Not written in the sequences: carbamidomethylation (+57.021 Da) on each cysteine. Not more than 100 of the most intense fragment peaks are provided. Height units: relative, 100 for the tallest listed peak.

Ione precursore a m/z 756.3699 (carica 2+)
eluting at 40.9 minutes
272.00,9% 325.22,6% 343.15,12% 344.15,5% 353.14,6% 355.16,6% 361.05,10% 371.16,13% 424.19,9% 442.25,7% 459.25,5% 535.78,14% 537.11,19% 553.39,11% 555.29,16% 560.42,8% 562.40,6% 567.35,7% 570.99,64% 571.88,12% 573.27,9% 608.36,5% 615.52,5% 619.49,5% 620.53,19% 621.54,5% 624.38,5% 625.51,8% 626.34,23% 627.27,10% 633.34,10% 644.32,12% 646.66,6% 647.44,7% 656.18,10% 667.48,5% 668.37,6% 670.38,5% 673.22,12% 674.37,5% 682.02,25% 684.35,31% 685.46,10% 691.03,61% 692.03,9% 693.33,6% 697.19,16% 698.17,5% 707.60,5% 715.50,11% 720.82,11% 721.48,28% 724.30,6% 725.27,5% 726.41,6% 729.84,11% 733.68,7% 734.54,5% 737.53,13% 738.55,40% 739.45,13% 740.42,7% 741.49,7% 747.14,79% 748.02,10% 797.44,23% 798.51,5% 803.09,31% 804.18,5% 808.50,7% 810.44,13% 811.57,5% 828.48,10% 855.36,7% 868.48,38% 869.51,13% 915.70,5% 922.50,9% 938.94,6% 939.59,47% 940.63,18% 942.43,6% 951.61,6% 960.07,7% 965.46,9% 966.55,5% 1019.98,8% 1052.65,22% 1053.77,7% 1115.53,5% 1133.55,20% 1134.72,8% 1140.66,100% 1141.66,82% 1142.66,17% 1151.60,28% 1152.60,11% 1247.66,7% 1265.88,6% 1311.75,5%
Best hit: EADGSIAALHSVNDL, 99%
Formula: C63H102N18O25 | Calculated monoisotopic mass: 1510.7264 Da | Mass error: -0.7 ppm | Intensity explained: 42% | From protein: Flagellin (hag, P02968) | Position in protein: 183-197 | Organism: Bacillus subtilis | Observed mass: 1510.725 Da | Specificity: one end was not made by the enzyme
Annotation:
- 343.15: y3-H2O
- 355.16: b4-H2O
- 361.05: y3
- 555.29: b6-H2O
- 573.27: b6
- 626.34: b7-H2O
- 627.27: b7-H2O M+1
- 633.34: b13 2+
- 644.32: b7
- 684.35: y6
- 685.46: y6 M+1
- 691.03: b14 2+
- 715.50: b8
- 747.14: parent-H2O 2+
- 797.44: y7
- 798.51: y7 M+1
- 810.44: b9-H2O
- 811.57: b9-H2O M+1
- 828.48: b9
- 868.48: y8
- 869.51: y8 M+1
- 922.50: y9-NH3
- 939.59: y9
- 940.63: y9 M+1
- 965.46: b10
- 966.55: b10 M+1
- 1052.65: y10
- 1053.77: y10 M+1
- 1133.55: b12-H2O
- 1134.72: b12-H2O M+1
- 1151.60: b12
- 1152.60: b12 M+1
- 1247.66: b13-H2O
- 1311.75: y13

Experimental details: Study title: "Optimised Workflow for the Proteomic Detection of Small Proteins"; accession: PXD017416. Sample: Bacillus subtilis subsp. subtilis str. 168. The sample: strain: 168 trp+; material: cells (intracellular proteins); extract: Lys-C digest; method: LTQ Orbitrap Elite, CID. The fragments were produced by CID. Fragment masses are of low resolution, good to about 0.5 m/z.